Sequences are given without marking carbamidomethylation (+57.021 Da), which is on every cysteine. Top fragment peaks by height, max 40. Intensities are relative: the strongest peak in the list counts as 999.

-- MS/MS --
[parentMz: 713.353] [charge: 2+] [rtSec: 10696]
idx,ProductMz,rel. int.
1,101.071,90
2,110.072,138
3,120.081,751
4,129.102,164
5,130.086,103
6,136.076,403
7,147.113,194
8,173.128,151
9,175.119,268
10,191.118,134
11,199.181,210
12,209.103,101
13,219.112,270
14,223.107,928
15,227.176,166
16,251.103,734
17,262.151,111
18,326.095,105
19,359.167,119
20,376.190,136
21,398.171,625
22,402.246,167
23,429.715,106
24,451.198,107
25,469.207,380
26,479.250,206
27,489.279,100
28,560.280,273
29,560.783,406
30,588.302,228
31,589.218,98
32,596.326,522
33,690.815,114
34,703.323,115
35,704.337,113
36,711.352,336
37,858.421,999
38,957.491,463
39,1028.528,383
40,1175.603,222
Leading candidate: SYFAVFDGHGGIR [99%]
Modified residues: none
Monoisotopic mass: 1424.6837 Da
Matched intensity: 74%
Bonds covered: 8 of 12
Protein's organism: Homo sapiens
Stretches of unproven order: S1-Y2, G8-H9, G10-I12
Peak assignments: 175.12: y1; 402.25: y4; 596.33: y6; 711.35: y7; 858.42: y8; 429.72: y8++; 957.49: y9; 479.25: y9++; 1028.53: y10; 1175.60: y11; 588.30: y11++; 251.10: b2; 398.17: b3; 469.21: b4; 451.20: b4-H2O; 223.11: a2; 191.12: internal FA-CO; 219.11: internal FA; 110.07: immonium H; 120.08: immonium F; 136.08: immonium Y

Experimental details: In terms of species, the sample is from Homo sapiens. Recorded for this sample: material: peripheral blood mononuclear cell nuclear extract; treatment: none (nuclear proteome); extract: nuclear extract, FASP digest; method: label-free, SAX fractionation; fraction: SAX pH 8. These are HCD spectra.